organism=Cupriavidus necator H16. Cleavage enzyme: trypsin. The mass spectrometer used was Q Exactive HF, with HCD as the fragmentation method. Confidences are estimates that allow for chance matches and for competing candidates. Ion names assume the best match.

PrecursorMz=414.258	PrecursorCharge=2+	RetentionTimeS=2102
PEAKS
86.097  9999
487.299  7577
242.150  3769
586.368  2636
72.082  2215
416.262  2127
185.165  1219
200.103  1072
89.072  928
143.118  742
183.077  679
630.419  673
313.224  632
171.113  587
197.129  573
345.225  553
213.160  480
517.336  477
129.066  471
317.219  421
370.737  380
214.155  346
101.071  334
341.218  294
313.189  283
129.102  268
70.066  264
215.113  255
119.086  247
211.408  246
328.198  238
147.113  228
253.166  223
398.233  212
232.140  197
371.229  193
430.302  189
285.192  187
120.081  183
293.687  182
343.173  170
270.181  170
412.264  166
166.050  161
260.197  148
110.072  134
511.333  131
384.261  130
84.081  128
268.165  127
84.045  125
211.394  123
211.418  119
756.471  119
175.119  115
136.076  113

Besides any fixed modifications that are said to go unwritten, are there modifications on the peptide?
No, none to report.

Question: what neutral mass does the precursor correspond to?
By the relation M = (m/z − 1.00728) × 2, M is 826.501 Da.

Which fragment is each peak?
y2 +RG 232.140; y3 +L 345.225; y4 +A 416.262; y5 +A 487.299; y6 +V 586.368; y6^2 293.687; y8 +GL 756.471; b2 +AG 129.066; b3 +L 242.150; b4 +V 341.218; y2-NH3 215.113; y3-NH3 328.198; a2 101.071; a3 214.155; a4 313.224; internal GL-CO 143.118; internal GL 171.113; internal LV-CO 185.165; internal LV 213.160; internal GLV 270.181; internal AALR 412.264; imm V 72.082; imm L/I 86.097

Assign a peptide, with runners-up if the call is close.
{"AGLVAALRG": "99%"}

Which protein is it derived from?
SDR family oxidoreductase (H16_A1536, Q0KBF3), residues 292 to 300.

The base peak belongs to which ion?
The peak at m/z 86.097 belongs to imm L/I, i.e. the immonium ion of leucine or isoleucine.